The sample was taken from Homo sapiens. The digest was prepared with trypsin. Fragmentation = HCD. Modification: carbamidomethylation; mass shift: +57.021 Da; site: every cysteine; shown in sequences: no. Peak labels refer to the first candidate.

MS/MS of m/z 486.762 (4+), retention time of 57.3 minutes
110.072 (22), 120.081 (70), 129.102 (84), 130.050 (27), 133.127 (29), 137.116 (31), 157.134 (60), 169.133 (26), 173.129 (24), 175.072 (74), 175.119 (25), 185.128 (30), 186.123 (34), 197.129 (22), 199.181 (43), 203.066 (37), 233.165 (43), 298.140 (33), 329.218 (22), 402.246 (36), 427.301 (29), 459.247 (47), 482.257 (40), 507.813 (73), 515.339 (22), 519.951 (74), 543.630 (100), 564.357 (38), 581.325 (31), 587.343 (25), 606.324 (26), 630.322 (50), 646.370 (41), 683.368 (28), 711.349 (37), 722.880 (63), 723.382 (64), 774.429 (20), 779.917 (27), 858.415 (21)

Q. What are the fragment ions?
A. y1 = 175.12; y3 = 459.25; y4 = 587.34; y10^2 = 630.32; y12^2 = 722.88; y12^3 = 482.26; y13^3 = 519.95; y14^3 = 543.63; y15^3 = 581.33; b2 = 203.07; b3-H2O = 298.14; a2 = 175.07; internal LA-CO = 157.13; internal LA = 185.13; internal GK = 186.12; imm(H) = 110.07; imm(F) = 120.08; y12^2 13C = 723.38

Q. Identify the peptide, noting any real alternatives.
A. DSLALGKTEEEALKHFR
Confidence: 99%
Not ruled out: -

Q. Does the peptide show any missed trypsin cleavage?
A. Total missed: 2 (after K7 and K14).

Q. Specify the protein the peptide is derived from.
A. Phosphatidylinositol 4,5-bisphosphate 3-kinase catalytic subunit delta isoform (PIK3CD, O00329), residues 1000 to 1016.

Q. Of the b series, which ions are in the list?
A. b2.